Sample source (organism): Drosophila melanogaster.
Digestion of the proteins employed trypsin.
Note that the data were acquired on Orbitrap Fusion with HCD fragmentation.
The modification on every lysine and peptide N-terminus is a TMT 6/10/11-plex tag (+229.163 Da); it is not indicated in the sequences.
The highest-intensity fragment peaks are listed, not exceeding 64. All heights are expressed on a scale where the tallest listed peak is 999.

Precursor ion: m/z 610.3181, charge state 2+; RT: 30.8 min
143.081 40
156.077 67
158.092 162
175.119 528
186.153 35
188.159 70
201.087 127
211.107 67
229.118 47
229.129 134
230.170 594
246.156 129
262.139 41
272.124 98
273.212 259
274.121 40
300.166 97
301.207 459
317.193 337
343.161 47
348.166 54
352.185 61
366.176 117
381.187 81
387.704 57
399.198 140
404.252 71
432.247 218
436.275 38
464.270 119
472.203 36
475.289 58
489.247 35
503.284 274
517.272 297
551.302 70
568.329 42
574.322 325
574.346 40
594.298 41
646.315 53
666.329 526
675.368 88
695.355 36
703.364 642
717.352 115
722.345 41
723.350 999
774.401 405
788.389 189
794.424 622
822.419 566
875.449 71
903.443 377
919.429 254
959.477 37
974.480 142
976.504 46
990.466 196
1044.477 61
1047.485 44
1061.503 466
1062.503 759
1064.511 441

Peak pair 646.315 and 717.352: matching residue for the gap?
Peak-to-peak difference 71.037; matches alanine (A), residue mass 71.037.

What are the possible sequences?
AMAAEAEAAR
Confidence in the match: 99%

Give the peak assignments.
y1 (175.12) | y2 (246.16) | y3 (317.19) | y5 (517.27) | y6 (646.32) | y7 (717.35) | y8 (788.39) | y9 (919.43) | b1 (301.21) | b2 (432.25) | b3 (503.28) | b4 (574.32) | b5 (703.36) | b6 (774.40) | b7 (903.44) | b8 (974.48) | y1-NH3 (158.09) | y2-NH3 (229.13) | y3-NH3 (300.17) | a1 (273.21) | a2 (404.25) | a3 (475.29) | a5 (675.37) | a7 (875.45) | AA internal (143.08) | AE internal (201.09) | AAE internal (272.12) | MAA internal (274.12) | AAEA internal (343.16) | tag ion (230.17)

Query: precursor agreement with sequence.
Calc. m/z 610.3188, error -1.1 ppm.

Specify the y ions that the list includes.
y1, y2, y3, y5, y6, y7, y8 and y9.

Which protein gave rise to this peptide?
Band 7 protein CG42540 (CG42540, Q9VZA4), residues 350 to 359 (shared; other genes: 6).

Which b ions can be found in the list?
b1, b2, b3, b4, b5, b6, b7 and b8.